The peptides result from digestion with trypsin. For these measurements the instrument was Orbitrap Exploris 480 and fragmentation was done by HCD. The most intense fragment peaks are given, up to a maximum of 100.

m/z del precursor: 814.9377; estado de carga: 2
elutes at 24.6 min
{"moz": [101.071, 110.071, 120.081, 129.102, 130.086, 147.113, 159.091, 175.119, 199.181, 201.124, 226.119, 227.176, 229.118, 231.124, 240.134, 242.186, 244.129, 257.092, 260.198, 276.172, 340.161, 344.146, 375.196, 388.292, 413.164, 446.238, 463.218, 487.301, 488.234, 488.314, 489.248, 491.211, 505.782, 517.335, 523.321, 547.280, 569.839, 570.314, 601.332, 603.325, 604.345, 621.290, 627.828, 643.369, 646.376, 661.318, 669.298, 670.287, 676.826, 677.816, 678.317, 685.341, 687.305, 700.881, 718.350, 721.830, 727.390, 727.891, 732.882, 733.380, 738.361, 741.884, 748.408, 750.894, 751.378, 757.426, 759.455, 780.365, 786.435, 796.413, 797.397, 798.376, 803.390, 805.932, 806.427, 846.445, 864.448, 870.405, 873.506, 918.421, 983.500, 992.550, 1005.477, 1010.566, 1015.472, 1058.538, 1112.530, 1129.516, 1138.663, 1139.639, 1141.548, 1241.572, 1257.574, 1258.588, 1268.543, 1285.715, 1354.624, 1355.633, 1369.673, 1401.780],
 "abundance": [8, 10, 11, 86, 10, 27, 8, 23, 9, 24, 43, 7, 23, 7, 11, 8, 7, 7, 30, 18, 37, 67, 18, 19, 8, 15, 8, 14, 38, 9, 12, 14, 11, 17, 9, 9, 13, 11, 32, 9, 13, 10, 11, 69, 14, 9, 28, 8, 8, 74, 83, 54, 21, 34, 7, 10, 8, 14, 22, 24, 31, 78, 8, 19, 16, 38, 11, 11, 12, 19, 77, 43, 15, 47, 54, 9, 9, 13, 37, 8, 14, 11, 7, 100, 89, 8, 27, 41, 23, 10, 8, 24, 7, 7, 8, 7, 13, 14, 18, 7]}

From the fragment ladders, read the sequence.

Since the precursor at m/z 814.9377 has charge 2+, its neutral mass is 1627.861 Da.

y ladder from the C-terminus, baseline water + proton = 19.018:
y1 147.113: +128.095 = K
y2 260.198: +113.085 = L/I
y3 388.292: +128.094 = K
y4 517.335: +129.043 = E
y5 646.376: +129.041 = E
y6 759.455: +113.079 = L/I
y7 873.506: +114.051 = N
y8 1010.566: +137.060 = H
y9 1138.663: +128.097 = K
y10 1285.715: +147.052 = F
What remains between the final y ion and the whole peptide (MH+)? 343.15 = an unassigned stretch

b ladder (N-terminus first), start = proton (1.007):
b2 229.118: +228.111 = a gap, perhaps D + L/I, or E + V, or M + P
b3 344.146: +115.028 = D
b4 491.211: +147.065 = F
b? 870.405: +379.194 = an unassigned stretch
b? 983.500: +113.095 = L/I
b? 1112.530: +129.030 = E
b? 1241.572: +129.042 = E
b? 1369.673: +128.101 = K
Subtracting water and the last b ion from MH+: 241.18 = a gap, perhaps K + L/I

From these steps alone: <gap 228.111>DFKHNLEEKLK. L = Leu or Ile.

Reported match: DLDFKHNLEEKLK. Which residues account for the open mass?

- DL: calculated 228.111, observed 228.111
The whole peptide comes to 1627.857 Da, against 1627.861 measured.

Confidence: very high
Fragment assignments:
mz,ion
147.113,y1 +K
260.198,y2 +L
388.292,y3 +K
517.335,y4 +E
646.376,y5 +E
759.455,y6 +L
873.506,y7 +N
1010.566,y8 +H
505.782,y8²⁺
1138.663,y9 +K
569.839,y9²⁺
1285.715,y10 +F
643.369,y10²⁺
700.881,y11²⁺ +D
757.426,y12²⁺ +L
229.118,b2 +DL
344.146,b3 +D
491.211,b4 +F
870.405,b7 +KHN
983.500,b8 +L
1112.530,b9 +E
1241.572,b10 +E
621.290,b10²⁺
1369.673,b11 +K
685.341,b11²⁺
741.884,b12²⁺ +L
129.102,y1-H2O
130.086,y1-NH3
242.186,y2-H2O
992.550,y8-H2O
748.408,y12-H2O²⁺
738.361,b6-H2O
676.826,b11-NH3²⁺
732.882,b12-H2O²⁺
733.380,b12-NH3²⁺
201.124,a2
463.218,a4
805.932,precursor-H2O²⁺
806.427,precursor-NH3²⁺
276.172,internal FK
110.071,imm(H)
120.081,imm(F)